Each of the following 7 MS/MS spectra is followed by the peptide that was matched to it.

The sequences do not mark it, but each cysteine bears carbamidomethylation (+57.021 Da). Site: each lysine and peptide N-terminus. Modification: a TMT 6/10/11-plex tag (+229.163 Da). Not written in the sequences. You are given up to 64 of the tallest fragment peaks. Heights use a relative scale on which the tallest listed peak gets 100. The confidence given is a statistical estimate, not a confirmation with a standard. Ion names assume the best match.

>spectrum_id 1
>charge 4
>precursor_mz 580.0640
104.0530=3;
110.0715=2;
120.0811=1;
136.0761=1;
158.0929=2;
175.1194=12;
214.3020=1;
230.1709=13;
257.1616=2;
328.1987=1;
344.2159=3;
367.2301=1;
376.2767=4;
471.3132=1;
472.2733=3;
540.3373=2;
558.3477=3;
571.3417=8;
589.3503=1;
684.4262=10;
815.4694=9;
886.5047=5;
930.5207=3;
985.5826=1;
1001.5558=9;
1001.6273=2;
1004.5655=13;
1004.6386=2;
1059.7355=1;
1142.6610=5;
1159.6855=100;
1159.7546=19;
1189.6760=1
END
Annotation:
y1+: 376.2767
y8+: 1189.6760
b3+: 471.3132
b4+: 558.3477
b4-H2O+: 540.3373
tag ion: 230.1709
Possible sequences:
* AGLSPANCQSDRVNLEK [90%]

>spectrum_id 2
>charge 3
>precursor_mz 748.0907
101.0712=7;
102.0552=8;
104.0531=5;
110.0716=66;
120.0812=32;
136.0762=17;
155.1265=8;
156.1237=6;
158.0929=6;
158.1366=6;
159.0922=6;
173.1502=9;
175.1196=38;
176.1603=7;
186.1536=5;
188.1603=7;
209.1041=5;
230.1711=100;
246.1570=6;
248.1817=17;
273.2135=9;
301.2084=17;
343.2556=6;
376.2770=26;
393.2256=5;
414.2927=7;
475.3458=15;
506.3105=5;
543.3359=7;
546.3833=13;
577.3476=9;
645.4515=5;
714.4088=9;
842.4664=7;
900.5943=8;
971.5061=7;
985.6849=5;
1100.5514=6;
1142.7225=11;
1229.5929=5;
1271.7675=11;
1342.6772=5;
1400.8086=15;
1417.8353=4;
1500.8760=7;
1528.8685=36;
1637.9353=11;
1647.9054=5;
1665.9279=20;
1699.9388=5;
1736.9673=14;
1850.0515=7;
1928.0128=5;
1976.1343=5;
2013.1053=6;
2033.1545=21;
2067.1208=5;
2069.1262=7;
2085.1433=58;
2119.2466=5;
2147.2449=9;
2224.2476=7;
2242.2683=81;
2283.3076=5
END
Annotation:
y1+: 175.1196
y2+: 246.1570
y3+: 393.2256
y4+: 506.3105
y5+: 577.3476
y6+: 714.4088
y7+: 842.4664
y8+: 971.5061
y9+: 1100.5514
y10+: 1229.5929
y11+: 1342.6772
y12+: 1699.9388
b1+: 301.2084
b2+: 414.2927
b3+: 543.3359
b4+: 900.5943
b6+: 1142.7225
b7+: 1271.7675
b8+: 1400.8086
b9+: 1528.8685
b10+: 1665.9279
b11+: 1736.9673
b12+: 1850.0515
y1-NH3+: 158.0929
b10-H2O+: 1647.9054
a1+: 273.2135
a9+: 1500.8760
a10+: 1637.9353
precursor+: 2242.2683
internal-HA: 209.1041
Imm-Q: 101.0712
Imm-E: 102.0552
Imm-H: 110.0716
Imm-F: 120.0812
tag ion: 230.1711
Possible sequences:
* AIEKLEEEQHALFAR [99%]

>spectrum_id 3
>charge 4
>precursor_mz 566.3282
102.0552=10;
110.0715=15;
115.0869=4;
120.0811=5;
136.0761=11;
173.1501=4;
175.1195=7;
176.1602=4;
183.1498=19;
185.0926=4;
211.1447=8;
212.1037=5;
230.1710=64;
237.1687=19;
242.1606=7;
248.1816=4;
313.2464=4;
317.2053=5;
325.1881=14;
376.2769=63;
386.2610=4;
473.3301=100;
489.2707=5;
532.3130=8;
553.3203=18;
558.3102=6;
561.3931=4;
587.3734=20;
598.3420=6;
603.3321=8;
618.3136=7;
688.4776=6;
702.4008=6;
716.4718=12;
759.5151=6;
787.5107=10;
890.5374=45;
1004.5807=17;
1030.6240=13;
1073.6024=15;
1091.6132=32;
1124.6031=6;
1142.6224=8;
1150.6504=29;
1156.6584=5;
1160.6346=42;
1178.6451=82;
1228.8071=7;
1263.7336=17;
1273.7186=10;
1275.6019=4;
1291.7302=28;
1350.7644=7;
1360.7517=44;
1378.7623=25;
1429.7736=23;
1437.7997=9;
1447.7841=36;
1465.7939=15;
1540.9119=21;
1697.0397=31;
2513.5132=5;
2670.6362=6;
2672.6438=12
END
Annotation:
y1+: 376.2769
y2+: 473.3301
y2++: 237.1687
y3+: 587.3734
b1+: 317.2053
b4+: 890.5374
b5+: 1004.5807
b6+: 1091.6132
b7+: 1178.6451
b8+: 1291.7302
b9+: 1378.7623
b10+: 1465.7939
b6-H2O+: 1073.6024
b7-H2O+: 1160.6346
b8-H2O+: 1273.7186
b9-H2O+: 1360.7517
b10-H2O+: 1447.7841
a7+: 1150.6504
a8+: 1263.7336
a9+: 1350.7644
a10+: 1437.7997
internal-PL-CO: 183.1498
internal-SP: 185.0926
internal-PL: 211.1447
internal-NP: 212.1037
internal-PLN: 325.1881
tag ion: 230.1710
Possible sequences:
* SKTDNSSLSSPLNPK [99%]

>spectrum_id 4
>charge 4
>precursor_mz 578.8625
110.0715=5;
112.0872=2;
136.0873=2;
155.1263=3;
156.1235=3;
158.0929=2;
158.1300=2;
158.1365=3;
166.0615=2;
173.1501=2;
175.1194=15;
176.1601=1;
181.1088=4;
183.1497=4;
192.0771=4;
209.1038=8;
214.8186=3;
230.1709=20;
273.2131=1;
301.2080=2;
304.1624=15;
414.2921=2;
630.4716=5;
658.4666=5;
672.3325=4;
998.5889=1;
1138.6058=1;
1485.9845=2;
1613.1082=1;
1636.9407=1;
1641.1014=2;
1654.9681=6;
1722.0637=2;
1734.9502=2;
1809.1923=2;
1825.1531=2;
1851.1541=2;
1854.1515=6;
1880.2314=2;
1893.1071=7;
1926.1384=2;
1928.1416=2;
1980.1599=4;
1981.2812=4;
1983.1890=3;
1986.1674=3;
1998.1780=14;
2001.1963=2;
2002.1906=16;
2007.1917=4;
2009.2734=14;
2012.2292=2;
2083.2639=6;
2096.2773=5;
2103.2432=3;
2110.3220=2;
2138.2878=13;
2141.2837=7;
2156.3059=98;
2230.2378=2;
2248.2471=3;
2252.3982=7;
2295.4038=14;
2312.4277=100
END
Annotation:
y1+: 175.1194
y2+: 304.1624
y6+: 672.3325
y11+: 1654.9681
y12+: 2012.2292
b1+: 301.2080
b2+: 658.4666
b7+: 1641.1014
b9+: 1809.1923
b10+: 1880.2314
b11+: 2009.2734
y1-NH3+: 158.0929
a1+: 273.2131
a2+: 630.4716
a7+: 1613.1082
a11+: 1981.2812
precursor+: 2312.4277
Imm-R-NH3: 112.0872
tag ion: 230.1709
Possible sequences:
* AKPNGKKPAAEER [99%]

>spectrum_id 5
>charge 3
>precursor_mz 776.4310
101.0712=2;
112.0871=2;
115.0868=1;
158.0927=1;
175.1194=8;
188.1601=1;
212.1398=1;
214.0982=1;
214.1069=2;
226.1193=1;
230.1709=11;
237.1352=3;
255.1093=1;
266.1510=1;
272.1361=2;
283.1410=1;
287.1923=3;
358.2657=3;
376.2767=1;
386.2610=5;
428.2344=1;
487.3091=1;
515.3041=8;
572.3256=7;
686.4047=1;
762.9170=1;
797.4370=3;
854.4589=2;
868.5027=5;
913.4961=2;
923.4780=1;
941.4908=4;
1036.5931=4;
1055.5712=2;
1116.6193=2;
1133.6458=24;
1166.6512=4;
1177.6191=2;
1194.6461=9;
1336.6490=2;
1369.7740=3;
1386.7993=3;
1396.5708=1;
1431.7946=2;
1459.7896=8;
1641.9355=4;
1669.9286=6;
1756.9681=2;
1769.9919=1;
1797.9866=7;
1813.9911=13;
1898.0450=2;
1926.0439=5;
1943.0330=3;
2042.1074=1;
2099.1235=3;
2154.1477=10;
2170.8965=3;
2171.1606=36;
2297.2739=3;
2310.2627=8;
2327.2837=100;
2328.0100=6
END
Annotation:
y1+: 175.1194
y7+: 868.5027
y9+: 1036.5931
y10+: 1133.6458
y12+: 1386.7993
b1+: 287.1923
b2+: 386.2610
b3+: 515.3041
b4+: 572.3256
b6+: 797.4370
b7+: 854.4589
b8+: 941.4908
b10+: 1194.6461
b13+: 1459.7896
b15+: 1669.9286
b16+: 1797.9866
b17+: 1926.0439
y1-NH3+: 158.0927
y2-NH3+: 272.1361
y10-NH3+: 1116.6193
y12-NH3+: 1369.7740
b8-H2O+: 923.4780
b10-NH3+: 1177.6191
a2+: 358.2657
a3+: 487.3091
a8+: 913.4961
a10+: 1166.6512
a13+: 1431.7946
a15+: 1641.9355
a16+: 1769.9919
a17+: 1898.0450
precursor+: 2327.2837
internal-PPA: 266.1510
internal-GPQ: 283.1410
Imm-Q: 101.0712
Imm-R-NH3: 112.0871
tag ion: 230.1709
Possible sequences:
* GVEGPQGSPRPPAPIQQLNR [99%]

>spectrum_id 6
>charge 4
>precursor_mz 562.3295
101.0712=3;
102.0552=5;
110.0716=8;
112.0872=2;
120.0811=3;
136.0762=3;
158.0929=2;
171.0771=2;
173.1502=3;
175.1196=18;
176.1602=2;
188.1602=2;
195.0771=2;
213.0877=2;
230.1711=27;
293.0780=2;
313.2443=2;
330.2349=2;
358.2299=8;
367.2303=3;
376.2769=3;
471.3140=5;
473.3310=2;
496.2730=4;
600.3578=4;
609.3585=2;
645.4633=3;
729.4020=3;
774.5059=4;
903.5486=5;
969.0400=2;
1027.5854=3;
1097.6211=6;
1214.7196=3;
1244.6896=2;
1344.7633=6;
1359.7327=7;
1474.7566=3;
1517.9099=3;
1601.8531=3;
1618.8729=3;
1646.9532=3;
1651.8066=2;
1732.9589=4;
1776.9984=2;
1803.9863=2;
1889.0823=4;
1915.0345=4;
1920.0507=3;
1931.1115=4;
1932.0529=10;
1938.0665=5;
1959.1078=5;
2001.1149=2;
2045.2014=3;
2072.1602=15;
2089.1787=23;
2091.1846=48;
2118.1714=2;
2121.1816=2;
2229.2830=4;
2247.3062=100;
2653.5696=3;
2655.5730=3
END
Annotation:
y1+: 175.1196
y3+: 645.4633
y4+: 774.5059
y5+: 903.5486
y8+: 1517.9099
y9+: 1646.9532
y11+: 1889.0823
b1+: 358.2299
b2+: 471.3140
b3+: 600.3578
b4+: 729.4020
b6+: 1214.7196
b9+: 1601.8531
b10+: 1959.1078
y1-NH3+: 158.0929
b11-H2O++: 1027.5854
a1+: 330.2349
a10+: 1931.1115
Imm-Q: 101.0712
Imm-E: 102.0552
Imm-R-NH3: 112.0872
tag ion: 230.1711
Possible sequences:
* QIEEQKEEEKIR [99%]

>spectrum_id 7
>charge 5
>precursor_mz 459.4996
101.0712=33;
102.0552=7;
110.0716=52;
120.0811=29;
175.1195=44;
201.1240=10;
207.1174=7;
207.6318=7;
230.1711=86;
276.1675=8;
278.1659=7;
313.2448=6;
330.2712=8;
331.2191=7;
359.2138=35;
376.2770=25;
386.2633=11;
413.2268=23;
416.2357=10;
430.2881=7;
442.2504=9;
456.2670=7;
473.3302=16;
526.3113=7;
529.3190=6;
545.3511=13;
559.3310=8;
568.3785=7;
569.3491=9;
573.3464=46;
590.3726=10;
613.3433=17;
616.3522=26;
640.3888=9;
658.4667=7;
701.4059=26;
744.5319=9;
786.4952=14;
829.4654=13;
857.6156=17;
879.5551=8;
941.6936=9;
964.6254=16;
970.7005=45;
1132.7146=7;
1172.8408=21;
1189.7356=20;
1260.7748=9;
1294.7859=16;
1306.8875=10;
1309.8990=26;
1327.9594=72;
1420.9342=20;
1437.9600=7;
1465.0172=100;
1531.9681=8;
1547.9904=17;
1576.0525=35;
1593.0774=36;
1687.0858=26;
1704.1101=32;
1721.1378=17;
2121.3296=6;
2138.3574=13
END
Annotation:
y1+: 175.1195
y4+: 744.5319
y5+: 857.6156
y6+: 970.7005
y7+: 1327.9594
y8+: 1465.0172
y9+: 1593.0774
y10+: 1721.1378
b1+: 359.2138
b3+: 573.3464
b4+: 701.4059
b5+: 829.4654
y9-NH3+: 1576.0525
y10-NH3+: 1704.1101
b2-H2O+: 442.2504
a1+: 331.2191
a3+: 545.3511
internal-KLLK: 941.6936
Imm-Q: 101.0712
Imm-E: 102.0552
Imm-H: 110.0716
tag ion: 230.1711
Possible sequences:
* ETLQQHKLLKVIR [99%]

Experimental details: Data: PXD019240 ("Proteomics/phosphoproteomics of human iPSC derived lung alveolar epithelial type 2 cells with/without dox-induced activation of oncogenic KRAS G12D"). The biological material was derived from Homo sapiens. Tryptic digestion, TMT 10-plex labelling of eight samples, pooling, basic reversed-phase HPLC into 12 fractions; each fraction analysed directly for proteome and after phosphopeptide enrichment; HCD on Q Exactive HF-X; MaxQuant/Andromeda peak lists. Protease: trypsin. Mass spectrometer used: Q Exactive HF-X. Processing: isotope clusters collapsed and converted to charge 1; other peaks left as measured.